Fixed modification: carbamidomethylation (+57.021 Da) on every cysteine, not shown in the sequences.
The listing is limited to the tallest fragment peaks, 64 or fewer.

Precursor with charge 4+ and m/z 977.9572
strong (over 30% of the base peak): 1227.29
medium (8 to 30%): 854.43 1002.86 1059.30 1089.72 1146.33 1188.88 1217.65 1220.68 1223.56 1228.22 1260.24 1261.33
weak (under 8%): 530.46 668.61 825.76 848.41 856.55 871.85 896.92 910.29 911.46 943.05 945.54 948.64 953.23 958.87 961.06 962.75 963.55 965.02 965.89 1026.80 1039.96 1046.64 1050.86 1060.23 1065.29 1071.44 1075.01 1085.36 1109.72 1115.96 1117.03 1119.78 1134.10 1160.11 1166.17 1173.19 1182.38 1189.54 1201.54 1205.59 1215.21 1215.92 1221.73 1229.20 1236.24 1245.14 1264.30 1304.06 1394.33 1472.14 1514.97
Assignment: MVDEDQDEEEEKDSILGQLQNLQNM[+15.9949]DLDTIKEK (fairly high)
Modified residues: oxidation on M25
Chemical formula: C160H262N42O67S2
Theoretical neutral mass: 3907.7827 Da
Precursor mass error: +4.3 ppm
Intensity explained: 40%
Bonds covered: 8 of 32
From protein: Complexin 4 (Cplx4, D3ZM85)
Location: 109-141
Measured neutral mass: 3907.800 Da
Order not shown by the fragments: E4-E10, K12-I15, G17-N21, L22-K33
What each peak is:
* 1002.86 = y17 2+
* 1059.30 = y18 2+
* 854.43 = y22 3+
* 1188.88 = y30 3+
* 1227.29 = y31 3+
* 1260.24 = y32 3+
* 1220.68 = b10
* 1223.56 = b21 2+
* 1205.59 = y10-NH3
* 1221.73 = b10 isotope

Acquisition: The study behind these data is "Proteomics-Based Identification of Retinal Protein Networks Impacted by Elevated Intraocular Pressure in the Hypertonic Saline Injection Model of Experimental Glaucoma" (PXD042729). Species of origin: Rattus norvegicus. Recorded for this sample: strain: Brown Norway; material: retina. Proteins were subjected to digestion with trypsin. The measurements were made on LTQ Orbitrap Velos. Expect fragment mass errors of up to 0.5 m/z.